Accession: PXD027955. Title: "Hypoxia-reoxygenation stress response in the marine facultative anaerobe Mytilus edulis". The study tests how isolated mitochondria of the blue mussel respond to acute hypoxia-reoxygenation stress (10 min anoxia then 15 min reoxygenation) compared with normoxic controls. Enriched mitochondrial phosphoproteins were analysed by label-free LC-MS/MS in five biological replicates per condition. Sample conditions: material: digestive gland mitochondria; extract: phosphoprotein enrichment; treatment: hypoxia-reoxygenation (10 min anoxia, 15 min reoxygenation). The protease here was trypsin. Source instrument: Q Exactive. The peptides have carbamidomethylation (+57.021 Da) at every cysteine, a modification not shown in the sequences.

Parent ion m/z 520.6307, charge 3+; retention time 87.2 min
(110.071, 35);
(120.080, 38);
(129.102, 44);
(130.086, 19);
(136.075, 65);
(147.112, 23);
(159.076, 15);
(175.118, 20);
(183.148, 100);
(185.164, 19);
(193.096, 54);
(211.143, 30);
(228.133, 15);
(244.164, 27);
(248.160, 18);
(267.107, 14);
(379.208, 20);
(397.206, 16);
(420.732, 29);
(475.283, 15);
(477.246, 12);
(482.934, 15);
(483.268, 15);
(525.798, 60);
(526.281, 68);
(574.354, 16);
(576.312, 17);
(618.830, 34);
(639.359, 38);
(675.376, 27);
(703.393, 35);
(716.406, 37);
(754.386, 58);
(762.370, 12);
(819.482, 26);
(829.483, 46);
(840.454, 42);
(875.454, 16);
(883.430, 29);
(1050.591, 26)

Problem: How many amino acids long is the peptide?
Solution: A total of 14 residues.

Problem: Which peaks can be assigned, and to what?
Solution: 183.148 [a2] | 525.798 [y9^2] | 129.102 [y1-18] | 840.454 [y7] | 703.393 [y6] | 110.071 [imm H] | 618.830 [y11^2] | 211.143 [b2] | 420.732 [y7^2] | 675.376 [y12^2] | 1050.591 [y9] | 147.112 [y1] | 130.086 [y1-17] | 248.160 [y2] | 576.312 [internal PLHEV] | 397.206 [internal PIGE] | 574.354 [y5] | 228.133 [internal LN] | 483.268 [y13^3+i] | 482.934 [y13^3] | 475.283 [y4] | 267.107 [internal HE] | 477.246 [internal EPLH]

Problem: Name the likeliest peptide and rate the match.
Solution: LPIGEPLHEVLNTK
Probability correct: 99%
Probable co-eluting peptide: ASEDIFFGR (2+), giving 159.076 [b2] | 175.118 [y1] | 379.208 [y3] | 639.359 [y5] | 754.386 [y6] | 883.430 [y7]